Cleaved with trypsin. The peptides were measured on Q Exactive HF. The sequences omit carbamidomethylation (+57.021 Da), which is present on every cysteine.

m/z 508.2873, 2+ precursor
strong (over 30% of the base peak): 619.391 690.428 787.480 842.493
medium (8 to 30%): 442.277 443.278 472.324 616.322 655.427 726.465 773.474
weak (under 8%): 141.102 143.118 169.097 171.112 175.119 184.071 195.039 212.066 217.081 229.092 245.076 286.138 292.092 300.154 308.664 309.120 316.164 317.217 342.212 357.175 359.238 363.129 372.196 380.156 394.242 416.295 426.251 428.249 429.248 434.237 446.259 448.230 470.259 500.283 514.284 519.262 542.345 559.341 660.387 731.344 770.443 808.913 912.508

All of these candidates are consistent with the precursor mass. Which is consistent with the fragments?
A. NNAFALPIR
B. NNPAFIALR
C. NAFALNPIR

Answer: B, NNPAFIALR. Match counts for b and y ions: 4 for A, 8 for B and 2 for C.

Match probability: 99%
Marked peaks:
141.102: internal PA-CO
169.097: internal PA
175.119: y1
212.066: b2-NH3
229.092: b2
309.120: b3-NH3
316.164: internal PAF
342.212: y3-NH3
359.238: y3
380.156: b4-NH3
394.242: y7²⁺
429.248: internal PAFI
472.324: y4
500.283: internal PAFIA
619.391: y5
690.428: y6
787.480: y7